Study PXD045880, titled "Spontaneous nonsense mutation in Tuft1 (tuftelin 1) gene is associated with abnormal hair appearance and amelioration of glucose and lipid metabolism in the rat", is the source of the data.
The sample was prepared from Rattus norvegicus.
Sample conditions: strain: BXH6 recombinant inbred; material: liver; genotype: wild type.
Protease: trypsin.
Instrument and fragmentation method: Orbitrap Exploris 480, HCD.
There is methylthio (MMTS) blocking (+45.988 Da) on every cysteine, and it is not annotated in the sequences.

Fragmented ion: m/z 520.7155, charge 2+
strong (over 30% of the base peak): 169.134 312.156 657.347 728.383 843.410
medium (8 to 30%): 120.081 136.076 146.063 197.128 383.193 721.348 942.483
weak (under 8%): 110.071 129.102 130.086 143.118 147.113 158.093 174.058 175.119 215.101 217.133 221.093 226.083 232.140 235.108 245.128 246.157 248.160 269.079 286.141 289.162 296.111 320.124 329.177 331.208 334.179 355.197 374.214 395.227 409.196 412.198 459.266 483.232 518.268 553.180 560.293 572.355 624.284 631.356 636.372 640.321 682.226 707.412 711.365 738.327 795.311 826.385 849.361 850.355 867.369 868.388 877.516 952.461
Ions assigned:
| m/z | ion |
|---|---|
| 147.113 | y1 |
| 296.111 | y2 |
| 409.196 | y3 |
| 624.284 | y5 |
| 738.327 | y6 |
| 867.369 | y7 |
| 174.058 | b1 |
| 129.102 | y1-H2O |
| 130.086 | y1-NH3 |
| 849.361 | y7-H2O |
| 146.063 | a1 |
ID: [Acetyl]-MENSQLCK (90%)
Calculated monoisotopic mass: 1039.4137 Da; Mass error: +2.7 ppm; Matched intensity: 8%; Cleavages seen: 6 of 7; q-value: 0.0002; Protein match: Heterogeneous nuclear ribonucleoprotein A0 (Hnrnpa0, A0ABK0LU98); Location: 1-8; Taxon: Rattus norvegicus; Observed mass: 1039.416 Da